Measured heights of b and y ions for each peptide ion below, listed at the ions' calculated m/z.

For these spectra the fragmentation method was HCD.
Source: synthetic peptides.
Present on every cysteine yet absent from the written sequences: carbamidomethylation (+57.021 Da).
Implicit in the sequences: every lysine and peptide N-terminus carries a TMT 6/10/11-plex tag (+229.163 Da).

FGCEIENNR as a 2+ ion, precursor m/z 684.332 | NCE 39
175.119;71 (y1+)
289.162;19 (y2+)
377.239;38 (b1+)
403.205;61 (y3+)
434.260;22 (b2+)
532.247;11 (y4+)
594.291;31 (b3+)
645.331;34 (y5+)
723.333;100 (b4+)
774.374;7 (y6+)
836.417;32 (b5+)
934.405;7 (y7+)
965.460;25 (b6+)
991.426;36 (y8+)
1079.503;10 (b7+)

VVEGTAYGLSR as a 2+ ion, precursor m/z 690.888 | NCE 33
175.119;49 (y1+)
262.151;8 (y2+)
329.239;100 (b1+)
375.235;3 (y3+)
428.307;38 (b2+)
432.257;8 (y4+)
557.350;32 (b3+)
595.320;6 (y5+)
614.371;7 (b4+)
666.357;7 (y6+)
715.419;17 (b5+)
767.405;4 (y7+)
786.456;29 (b6+)
824.426;36 (y8+)
949.519;12 (b7+)
953.469;23 (y9+)
1006.541;24 (b8+)
1052.537;54 (y10+)
1119.625;10 (b9+)
1206.657;10 (b10+)

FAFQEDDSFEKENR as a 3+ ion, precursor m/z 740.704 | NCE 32
175.119;15 (y1+)
289.162;31 (y2+)
377.239;17 (b1+)
388.235;17 (y4++)
418.204;3 (y3+)
448.276;17 (b2+)
452.756;2 (y5++)
526.290;4 (y6++)
569.806;100 (y7++)
595.344;17 (b3+)
627.320;55 (y8++)
684.833;13 (y9++)
723.403;13 (b4+)
749.355;4 (y10++)
775.462;4 (y4+)
813.384;5 (y11++)
852.445;9 (b5+)
886.918;11 (y12++)
901.954;8 (b11++)
904.505;2 (y5+)
922.437;20 (y13++)
966.475;22 (b12++)
967.472;26 (b6+)
1023.496;20 (b13++)
1082.499;29 (b7+)
1138.605;4 (y7+)
1169.531;4 (b8+)
1253.632;2 (y8+)
1316.600;1 (b9+)
1368.659;2 (y9+)
1445.642;3 (b10+)
1497.702;1 (y10+)

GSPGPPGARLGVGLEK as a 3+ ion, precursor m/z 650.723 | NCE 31
287.192;12 (b1+)
374.224;43 (b2+)
376.276;31 (y1+)
503.785;28 (b9++)
505.318;11 (y2+)
528.298;23 (b4+)
560.327;7 (b10++)
588.838;3 (b11++)
618.402;8 (y3+)
625.351;5 (b5+)
638.372;7 (b12++)
663.409;6 (y11++)
675.424;28 (y4+)
711.935;11 (y12++)
723.425;8 (b14++)
740.446;7 (y13++)
774.492;12 (y5+)
787.946;28 (b15++)
788.972;100 (y14++)
831.514;23 (y6+)
832.488;22 (y15++)
944.598;18 (y7+)

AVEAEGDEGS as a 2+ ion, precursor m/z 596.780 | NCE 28
106.050;15 (y1+)
163.071;32 (y2+)
400.276;19 (b2+)
529.318;58 (b3+)
600.355;86 (b4+)
729.398;91 (b5+)
786.419;30 (b6+)
901.446;100 (b7+)
1030.489;65 (b8+)